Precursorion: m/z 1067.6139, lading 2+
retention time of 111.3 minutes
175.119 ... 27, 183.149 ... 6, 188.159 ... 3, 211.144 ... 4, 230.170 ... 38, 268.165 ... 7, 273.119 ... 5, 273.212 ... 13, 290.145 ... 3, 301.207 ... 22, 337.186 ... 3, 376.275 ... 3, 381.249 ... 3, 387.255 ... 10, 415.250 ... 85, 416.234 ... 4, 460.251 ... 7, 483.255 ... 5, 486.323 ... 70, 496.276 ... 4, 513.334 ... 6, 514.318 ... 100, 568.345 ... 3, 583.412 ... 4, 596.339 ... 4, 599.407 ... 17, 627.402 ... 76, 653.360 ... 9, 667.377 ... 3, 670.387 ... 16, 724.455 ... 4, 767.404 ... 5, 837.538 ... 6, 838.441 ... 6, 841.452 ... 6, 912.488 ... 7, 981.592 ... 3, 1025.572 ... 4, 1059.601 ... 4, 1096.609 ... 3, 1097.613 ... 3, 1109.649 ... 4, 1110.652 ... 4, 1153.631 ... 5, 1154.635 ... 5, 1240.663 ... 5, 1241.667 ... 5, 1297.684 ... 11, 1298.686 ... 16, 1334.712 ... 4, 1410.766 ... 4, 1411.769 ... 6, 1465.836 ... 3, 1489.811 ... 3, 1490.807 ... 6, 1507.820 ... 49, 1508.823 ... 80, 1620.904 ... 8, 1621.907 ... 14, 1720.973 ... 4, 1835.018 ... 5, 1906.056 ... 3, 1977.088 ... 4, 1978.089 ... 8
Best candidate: [+229.1629]-ANVLPLGSGALAGNPLGIDR (99%)
Elemental formula: C91[13C]4H161N26[15N]O28; Monoisotopic mass: 2133.2109 Da; Intensity explained: 92%; Bonds covered: 16 of 19; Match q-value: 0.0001
Annotated peaks: b3 = 514.318, b2 = 415.250, y16 13C = 1508.823, b4 = 627.402, a3 = 486.323, y16 = 1507.820, cleaved tag = 230.170, y1 = 175.119, b1 = 301.207, a4 = 599.407, y6 = 670.387, y14 13C = 1298.686, y17 13C = 1621.907, a1 = 273.212, y14 = 1297.684, a2 = 387.255, y6-NH3 = 653.360, y17 = 1620.904, PLG internal = 268.165, y4 = 460.251, y9 = 912.488, y8 = 841.452, LP-CO internal = 183.149, y15 13C = 1411.769, y16-NH3 = 1490.807, b6 = 837.538, y12 13C = 1154.635, y7-NH3 = 767.404, y13 13C = 1241.667, y12 = 1153.631, PLGSGA internal = 483.255, y2-NH3 = 273.119, y13 = 1240.663, y10 = 1025.572, LP internal = 211.144, b10 13C = 1110.652, b10 = 1109.649, y15 = 1410.766, PLGID internal = 496.276, b5 = 724.455, y2 = 290.145, y11 13C = 1097.613, y11 = 1096.609, b8 = 981.592, LPLG internal = 381.249, y16-H2O = 1489.811

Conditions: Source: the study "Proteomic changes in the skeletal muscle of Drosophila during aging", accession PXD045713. In terms of species, the sample is from Drosophila melanogaster. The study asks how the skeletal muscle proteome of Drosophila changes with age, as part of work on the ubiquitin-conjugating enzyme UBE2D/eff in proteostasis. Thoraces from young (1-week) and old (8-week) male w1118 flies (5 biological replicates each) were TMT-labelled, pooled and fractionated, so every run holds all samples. Experimental condition: run type: fraction series; strain: w1118; material: thorax (skeletal muscle), male; mixed conditions: age 1 week and 8 weeks; fraction: 6. The peptides result from digestion with trypsin. Instrument and fragmentation method: Orbitrap Fusion, HCD.